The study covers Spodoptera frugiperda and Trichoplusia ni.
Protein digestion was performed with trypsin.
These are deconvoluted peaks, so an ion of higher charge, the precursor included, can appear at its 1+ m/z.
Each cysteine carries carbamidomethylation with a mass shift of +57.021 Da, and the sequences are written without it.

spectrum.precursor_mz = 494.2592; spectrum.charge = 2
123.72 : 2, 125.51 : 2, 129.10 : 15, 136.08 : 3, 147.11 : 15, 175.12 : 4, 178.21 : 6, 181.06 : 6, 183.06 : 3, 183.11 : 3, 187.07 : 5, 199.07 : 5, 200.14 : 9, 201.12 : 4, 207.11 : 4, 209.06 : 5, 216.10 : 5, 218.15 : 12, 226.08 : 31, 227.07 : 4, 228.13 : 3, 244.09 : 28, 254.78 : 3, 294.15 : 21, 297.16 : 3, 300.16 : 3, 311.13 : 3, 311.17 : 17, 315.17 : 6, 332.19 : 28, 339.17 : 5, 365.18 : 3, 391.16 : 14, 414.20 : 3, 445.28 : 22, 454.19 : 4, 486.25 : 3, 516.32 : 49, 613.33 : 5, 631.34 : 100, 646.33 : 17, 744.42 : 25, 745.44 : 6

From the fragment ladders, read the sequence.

The precursor's neutral mass is 986.504 Da, given m/z 494.2592 and charge 2+.

y ions in order from the C-terminus, measured from water plus a proton (19.018):
y1 147.11: +128.09 = K
y2 218.15: +71.04 = A
y3 332.19: +114.04 = N
y4 445.28: +113.09 = L/I
y5 516.32: +71.04 = A
y6 631.34: +115.02 = D
y7 744.42: +113.08 = L/I
Remainder from the last y ion to MH+: 243.09 = tentatively D + Q, or E + N, or G + W, order unknown

Sequence with mass gaps: [gap 243.09]LDALNAK. Each L may be isoleucine.

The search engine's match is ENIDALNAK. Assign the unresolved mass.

EN weighs 243.086, for the gap of 243.09.
Total: 986.503 Da calculated, 986.504 Da from the precursor.

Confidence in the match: high
Annotated peaks: y1 (147.11) | y2 (218.15) | y3 (332.19) | y4 (445.28) | y5 (516.32) | y6 (631.34) | y7 (744.42) | b2 (244.09) | y1-H2O (129.10) | y2-H2O (200.14) | y2-NH3 (201.12) | y3-NH3 (315.17) | y6-H2O (613.33) | b2-H2O (226.08) | b2-NH3 (227.07) | b3-H2O (339.17) | b4-H2O (454.19) | a2 (216.10) | internal DA (187.07) | internal NI (228.13) | internal IDA (300.16) | internal NIDA (414.20)